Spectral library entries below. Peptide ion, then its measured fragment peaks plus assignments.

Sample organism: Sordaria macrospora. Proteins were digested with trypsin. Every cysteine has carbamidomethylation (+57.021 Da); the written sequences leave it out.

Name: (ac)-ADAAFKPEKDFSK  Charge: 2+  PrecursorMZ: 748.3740
114.053 38 b1
120.081 54 imm F
126.470 15
129.102 327 y1-H2O
130.086 51 y1-NH3
136.076 18
147.113 91 y1
175.119 13
197.914 13
197.935 15
216.134 19 y2-H2O
227.102 16 PE internal
229.081 160 b2
234.144 152 y2
235.108 13 FS internal
244.166 19
258.109 62 DAA internal
272.124 139 a3
276.170 191 FK internal
300.119 849 b3
301.828 41
334.692 11
355.198 64 KPE internal
371.156 780 b4
381.213 200 y3
470.228 46
483.290 22 KPEK internal
489.765 18 y8^2+
496.241 88 y4
518.223 53 b5
558.270 18 b10^2+
563.299 23 y9^2+
598.821 50 y10^2+
617.290 90 PEKDF internal
624.334 83 y5
634.337 85 y11^2+
684.320 14
691.864 21
704.329 88 PEKDFS internal
722.338 30
739.372 76 prec-H2O^2+
745.382 63
753.383 33 y6
759.214 21
759.364 13
789.510 17
814.407 28
832.131 14
832.424 171 y7-H2O
850.430 999 y7
850.615 10
892.454 33
960.518 54 y8-H2O
978.526 262 y8
979.488 79
1034.545 24
1050.519 34
1097.539 20 b10-H2O
1115.529 123 b10
1121.574 83
1125.593 305 y9
1196.626 162 y10
1262.592 64 b11
1349.628 19 b12
Probability correct: 99%

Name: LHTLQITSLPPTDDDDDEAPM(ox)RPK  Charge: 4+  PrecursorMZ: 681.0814
197.046 55
198.087 35
204.134 30
225.099 28
226.082 99
231.098 59
234.124 28
243.108 33
244.167 28 y2
251.150 120 b2
290.681 57
318.177 27
352.197 62 b3
411.184 44 PPTD internal
465.282 28 b4
526.215 44 PPTDD internal
580.357 149 y5-CH4SO
593.340 445 b5
618.298 116
641.238 42 PPTDDD internal
644.354 459 y5
651.393 62 y6-CH4SO
669.663 81
675.003 28
675.346 267
703.866 38
706.425 194 b6
706.877 35
707.410 36
715.392 97 y6
733.322 76
756.265 113
763.412 109
777.844 27
789.456 45 b7-H2O
806.932 33
807.434 121
809.340 205 y14^2+
809.832 178
832.403 68
844.434 63 y7
857.860 644 y15^2+
858.351 668
858.481 183
871.290 239
876.493 521 b8-H2O
894.508 133 b8
895.479 82
900.465 90
932.465 44
959.460 47 y8
989.573 155 b9-H2O
1000.333 155
1007.588 102 b9
1125.523 29 y10-CH4SO
1529.763 27
1553.643 31
1553.677 86 y14-CH4SO
1617.644 69
1632.693 87
1650.728 999 y15-CH4SO
1696.718 294 y15-H2O
1714.716 474 y15
1727.901 100
Probability correct: 99%